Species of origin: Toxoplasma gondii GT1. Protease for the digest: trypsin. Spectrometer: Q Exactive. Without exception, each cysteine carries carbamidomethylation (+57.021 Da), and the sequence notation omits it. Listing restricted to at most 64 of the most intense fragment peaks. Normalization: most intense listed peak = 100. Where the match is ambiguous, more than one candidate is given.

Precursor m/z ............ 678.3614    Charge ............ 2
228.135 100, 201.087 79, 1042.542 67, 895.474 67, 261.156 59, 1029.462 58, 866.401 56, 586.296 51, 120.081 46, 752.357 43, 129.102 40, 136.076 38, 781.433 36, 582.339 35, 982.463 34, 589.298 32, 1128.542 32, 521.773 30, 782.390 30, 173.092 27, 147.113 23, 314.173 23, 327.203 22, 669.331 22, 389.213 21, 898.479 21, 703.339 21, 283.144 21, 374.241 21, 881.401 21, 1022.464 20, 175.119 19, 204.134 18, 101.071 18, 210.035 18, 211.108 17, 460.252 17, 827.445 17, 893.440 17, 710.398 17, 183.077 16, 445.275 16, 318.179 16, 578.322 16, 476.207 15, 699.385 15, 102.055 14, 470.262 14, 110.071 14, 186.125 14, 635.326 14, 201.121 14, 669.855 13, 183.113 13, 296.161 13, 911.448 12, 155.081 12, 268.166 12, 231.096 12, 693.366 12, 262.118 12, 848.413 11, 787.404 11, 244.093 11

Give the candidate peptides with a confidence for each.
EAIFNAQHAIGGK
Posterior probability: 0.99

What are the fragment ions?
- internal IGG, 228.135
- b2, 201.087
- y10, 1042.542
- y9, 895.474
- y3, 261.156
- imm. F, 120.081
- y1-H2O, 129.102
- y8, 781.433
- y6, 582.339
- b9, 982.463
- y10(2+), 521.773
- a2, 173.092
- y1, 147.113
- b3, 314.173
- y4, 374.241
- y2, 204.134
- imm. Q, 101.071
- b8-H2O, 893.440
- y7, 710.398
- b2-H2O, 183.077
- y5, 445.275
- y11(2+), 578.322
- a1, 102.055
- imm. H, 110.071
- y2-H2O, 186.125
- p-NH3(2+), 669.855
- b3-H2O, 296.161
- b8, 911.448
- y7-NH3, 693.366
- internal FN, 262.118

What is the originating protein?
RNA recognition motif-containing protein (TGGT1_265530, A0A125YR61), residues 164 to 176.

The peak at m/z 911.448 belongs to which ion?
The ion observed at m/z 911.448 is b8. It represents the first 8 residues (EAIFNAQH), charge 1+.

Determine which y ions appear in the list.
y1, y2, y3, y4, y5, y6, y7, y8, y9, y10 and y11.